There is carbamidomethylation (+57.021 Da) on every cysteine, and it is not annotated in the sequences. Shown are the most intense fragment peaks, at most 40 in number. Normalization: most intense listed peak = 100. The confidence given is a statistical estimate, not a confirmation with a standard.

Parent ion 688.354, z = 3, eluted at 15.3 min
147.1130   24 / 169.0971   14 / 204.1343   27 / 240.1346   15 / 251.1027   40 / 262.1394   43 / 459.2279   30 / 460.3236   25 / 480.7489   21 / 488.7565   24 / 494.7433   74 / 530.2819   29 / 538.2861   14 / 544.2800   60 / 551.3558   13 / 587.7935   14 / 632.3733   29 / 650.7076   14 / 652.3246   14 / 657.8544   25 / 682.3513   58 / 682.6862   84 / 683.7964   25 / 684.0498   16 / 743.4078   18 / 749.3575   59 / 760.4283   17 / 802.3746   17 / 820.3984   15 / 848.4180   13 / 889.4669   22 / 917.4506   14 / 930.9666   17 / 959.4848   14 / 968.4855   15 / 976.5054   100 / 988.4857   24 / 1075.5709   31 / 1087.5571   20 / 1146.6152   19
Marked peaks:
  976.5054 y9
  682.6862 precursor-NH3³⁺
  494.7433 b9²⁺
  544.2800 b10²⁺
  749.3575 b6
  682.3513 precursor-H2O³⁺
  1075.5709 y10
  459.2279 b8²⁺
  632.3733 y6
  204.1343 y2
  460.3236 y4
  657.8544 y13²⁺
  147.1130 y1
  988.4857 b9
  488.7565 y9²⁺
  889.4669 y8
  1087.5571 b10
  1146.6152 y11
  743.4078 y7-NH3
  802.3746 b15²⁺
  760.4283 y7
  240.1346 int. PAA
  538.2861 y10²⁺
  652.3246 b12²⁺
  959.4848 y9-NH3
  169.0971 int. PA
  587.7935 b11²⁺
  917.4506 b8
Matches: {"GRDKYEPAAVSEQGDKKGK": "secure"}
Chemical formula: C87H143N27O31
Share of listed intensity explained: 77%
Bond coverage: 10 of 18
Measured neutral mass: 2062.040 Da
Residues the ladder does not order: G1-E6, P7-A8, G14-D15

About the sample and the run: Sample origin: Homo sapiens. The sample: strain: HEK293T; material: virus-like particles; genotype: GAG-unrelated bait (control). Fragmentation by HCD.